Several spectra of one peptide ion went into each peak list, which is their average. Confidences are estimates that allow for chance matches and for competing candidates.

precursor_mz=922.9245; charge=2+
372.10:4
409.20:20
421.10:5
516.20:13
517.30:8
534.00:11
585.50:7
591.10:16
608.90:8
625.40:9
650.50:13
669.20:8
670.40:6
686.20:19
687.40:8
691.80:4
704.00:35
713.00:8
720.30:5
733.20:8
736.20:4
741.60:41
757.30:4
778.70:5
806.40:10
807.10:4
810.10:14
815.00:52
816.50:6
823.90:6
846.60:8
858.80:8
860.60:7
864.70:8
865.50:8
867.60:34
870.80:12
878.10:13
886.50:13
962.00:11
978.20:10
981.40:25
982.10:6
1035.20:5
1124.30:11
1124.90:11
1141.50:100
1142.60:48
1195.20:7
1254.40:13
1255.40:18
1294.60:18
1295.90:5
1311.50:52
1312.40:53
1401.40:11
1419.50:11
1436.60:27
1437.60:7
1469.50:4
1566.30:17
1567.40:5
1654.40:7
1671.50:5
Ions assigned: y(3) +FSR 409.20, y(5) +QL 650.50, y(6) +C[+57.0215] 810.10, y(7) +G 867.60, y(8) +N 981.40, y(9) +C[+57.0215] 1141.50, y(10) +I 1254.40, y(11) +G 1311.50, y(12)²⁺ +L 713.00, y(13)²⁺ +G 741.60, y(14)²⁺ +F 815.00, b(4) 421.10, b(5) +L 534.00, b(6) +G 591.10, b(9) +IC[+57.0215]N 978.20, b(10) +G 1035.20, b(11) +C[+57.0215] 1195.20, b(13) +QL 1436.60, y(11)-NH3 1294.60, b(5)-H2O 516.20, b(7)-H2O 686.20, b(13)-NH3 1419.50, y(12)-H2O²⁺ or b(7) 704.00, y(9) 13C 1142.60, y(11) 13C 1312.40, b(13) 13C 1437.60
Assignment: DTFGLGIC[+57.0215]NGC[+57.0215]QLFSR, probability 0.99
Modifications: carbamidomethylation on C8 and carbamidomethylation on C11 | Explained intensity: 68% | Bond coverage: 11 of 15

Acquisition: Taxonomy: Schizosaccharomyces pombe. Fragmentation = CID. Fragments were measured at unit resolution, so match them within 0.5 m/z.